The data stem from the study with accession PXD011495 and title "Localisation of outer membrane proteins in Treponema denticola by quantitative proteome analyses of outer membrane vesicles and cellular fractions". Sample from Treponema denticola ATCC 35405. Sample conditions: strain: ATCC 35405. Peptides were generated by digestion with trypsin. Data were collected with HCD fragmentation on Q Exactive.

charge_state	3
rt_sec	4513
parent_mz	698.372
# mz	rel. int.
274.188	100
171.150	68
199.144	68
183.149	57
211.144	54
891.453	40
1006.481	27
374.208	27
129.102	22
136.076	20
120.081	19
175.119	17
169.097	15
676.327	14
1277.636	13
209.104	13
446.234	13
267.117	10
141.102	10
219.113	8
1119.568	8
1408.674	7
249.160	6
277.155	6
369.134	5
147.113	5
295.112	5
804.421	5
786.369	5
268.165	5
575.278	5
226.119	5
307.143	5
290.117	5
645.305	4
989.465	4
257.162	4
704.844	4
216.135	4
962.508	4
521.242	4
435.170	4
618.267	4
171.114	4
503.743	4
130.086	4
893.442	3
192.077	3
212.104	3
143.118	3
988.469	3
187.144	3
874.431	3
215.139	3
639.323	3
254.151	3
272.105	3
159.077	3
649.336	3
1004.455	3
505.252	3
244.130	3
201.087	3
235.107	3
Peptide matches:
1. VVIPLYMGTLN(deam)SKTEGDVR, highly likely, 95%
Mods: deamidation on N11
Explained intensity: 78%
Backbone bonds with an ion: 13 of 18
From protein: Major outer sheath protein (TDE_0405, F7IWF6)
Position in protein: 58-76
Taxon: Treponema denticola
Neutral mass: 2092.094 Da
Residues the ladder does not order: I3-L5, G8-T9, G16-D17
Interpreted peaks: 136.076: Imm-Y, 159.077: internal GT, 171.150: a2, 175.119: y1, 183.149: internal IP-CO, 187.144: internal TL-CO, 199.144: b2, 211.144: internal IP, 215.139: internal TL, 216.135: internal SK, 249.160: internal LY-CO, 257.162: y2-NH3, 267.117: internal YM-CO, 272.105: internal MGT-H2O, 274.188: y2, 277.155: internal LY, 290.117: internal MGT, 295.112: internal YM, 374.208: internal PLY, 446.234: y4, 503.743: y9^2, 505.252: internal PLYM, 575.278: y5, 639.323: y12^2, 676.327: y6, 704.844: y13^2, 786.369: y14^2, 804.421: y7, 874.431: y8-NH3, 891.453: y8, 988.469: y9-H2O, 1006.481: y9, 1119.568: y10, 1277.636: y12, 1408.674: y13